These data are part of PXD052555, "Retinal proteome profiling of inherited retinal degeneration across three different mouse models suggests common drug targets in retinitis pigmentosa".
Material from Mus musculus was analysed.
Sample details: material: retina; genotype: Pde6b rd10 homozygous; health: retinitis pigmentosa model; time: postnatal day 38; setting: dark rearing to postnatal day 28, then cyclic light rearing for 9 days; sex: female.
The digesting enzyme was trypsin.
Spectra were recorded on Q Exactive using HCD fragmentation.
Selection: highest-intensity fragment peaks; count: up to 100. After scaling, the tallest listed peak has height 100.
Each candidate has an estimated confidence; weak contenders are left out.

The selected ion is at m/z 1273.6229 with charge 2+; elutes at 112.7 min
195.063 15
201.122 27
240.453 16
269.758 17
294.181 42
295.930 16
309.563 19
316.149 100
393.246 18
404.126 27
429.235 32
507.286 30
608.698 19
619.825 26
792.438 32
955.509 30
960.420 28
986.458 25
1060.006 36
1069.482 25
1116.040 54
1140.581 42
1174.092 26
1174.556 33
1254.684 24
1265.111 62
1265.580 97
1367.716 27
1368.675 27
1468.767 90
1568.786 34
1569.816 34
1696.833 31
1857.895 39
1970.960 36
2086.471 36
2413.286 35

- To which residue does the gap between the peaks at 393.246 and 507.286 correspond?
  Observed difference: 114.040. Matching residue: asparagine (N). Residue mass: 114.043.

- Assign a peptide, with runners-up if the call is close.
  SLDLFNC[Carbamidomethyl]EVTNLNAYRENVFK, probability 0.99

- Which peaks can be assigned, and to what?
  b2 at 201.12 | y2 at 294.18 | b3 at 316.15 | y3 at 393.25 | internal-NC[Carbamidomethyl]E at 404.13 | b4 at 429.24 | y4 at 507.29 | y6 at 792.44 | y7 at 955.51 | y18^2+ at 1116.04 | y9 at 1140.58 | precursor-NH3^2+ at 1265.11 | y11 at 1367.72 | y12 at 1468.77 | y14 at 1696.83 | y16 at 1970.96